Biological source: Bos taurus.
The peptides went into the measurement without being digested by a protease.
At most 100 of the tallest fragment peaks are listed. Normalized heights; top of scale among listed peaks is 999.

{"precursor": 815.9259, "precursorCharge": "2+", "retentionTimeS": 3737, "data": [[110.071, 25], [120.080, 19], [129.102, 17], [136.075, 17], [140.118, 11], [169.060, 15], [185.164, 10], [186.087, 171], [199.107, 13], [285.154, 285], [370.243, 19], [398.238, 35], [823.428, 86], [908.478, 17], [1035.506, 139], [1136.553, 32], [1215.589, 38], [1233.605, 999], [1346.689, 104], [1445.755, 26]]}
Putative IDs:
* GQVIPTPDIRIDSYG - very likely, 90%
PTMs: none
Precursor mass error: +0.6 ppm
Intensity explained: 95%
Bond coverage: 6 of 14
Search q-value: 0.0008
From protein: Sortilin-related receptor (SORL1, A0AAA9TD06)
Residues: 1771-1785
Protein's organism: Bos taurus
Neutral mass: 1629.837 Da
Order taken from the database: G1-Q2, P7-D8, I9-G15
Fragment annotation:
- y11, 1233.61
- b3, 285.15
- b2, 186.09
- y9, 1035.51
- y12, 1346.69
- y7, 823.43
- y11-H2O, 1215.59
- b4, 398.24
- y10, 1136.55
- y13, 1445.76
- a4, 370.24
- imm. Y, 136.08
- b2-NH3, 169.06
- internal PT, 199.11